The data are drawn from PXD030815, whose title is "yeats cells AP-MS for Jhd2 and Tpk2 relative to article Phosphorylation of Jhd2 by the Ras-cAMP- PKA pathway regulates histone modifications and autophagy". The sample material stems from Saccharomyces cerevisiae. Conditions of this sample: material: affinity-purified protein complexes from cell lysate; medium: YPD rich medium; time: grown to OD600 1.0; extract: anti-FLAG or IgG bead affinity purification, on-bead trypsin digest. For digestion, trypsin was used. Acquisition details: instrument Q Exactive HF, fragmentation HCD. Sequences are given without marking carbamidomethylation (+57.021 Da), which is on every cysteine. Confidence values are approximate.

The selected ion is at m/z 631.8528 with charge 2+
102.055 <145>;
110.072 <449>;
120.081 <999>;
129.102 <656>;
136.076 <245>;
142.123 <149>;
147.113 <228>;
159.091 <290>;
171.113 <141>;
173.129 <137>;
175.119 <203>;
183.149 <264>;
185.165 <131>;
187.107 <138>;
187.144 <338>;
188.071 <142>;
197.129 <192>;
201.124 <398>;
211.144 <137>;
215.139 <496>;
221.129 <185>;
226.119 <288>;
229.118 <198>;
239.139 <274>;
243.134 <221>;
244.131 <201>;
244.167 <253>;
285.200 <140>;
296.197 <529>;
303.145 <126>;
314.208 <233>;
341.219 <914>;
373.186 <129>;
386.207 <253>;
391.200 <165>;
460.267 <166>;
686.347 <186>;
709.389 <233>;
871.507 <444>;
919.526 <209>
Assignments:
mz,ion
147.113,y1
709.389,y6
919.526,y8
460.267,y8²⁺
243.134,b2
129.102,y1-H2O
102.055,a1
215.139,a2
120.081,imm F
Peptide candidates:
1. ELTPISQFLSK | 60%
Observed mass: 1261.691 Da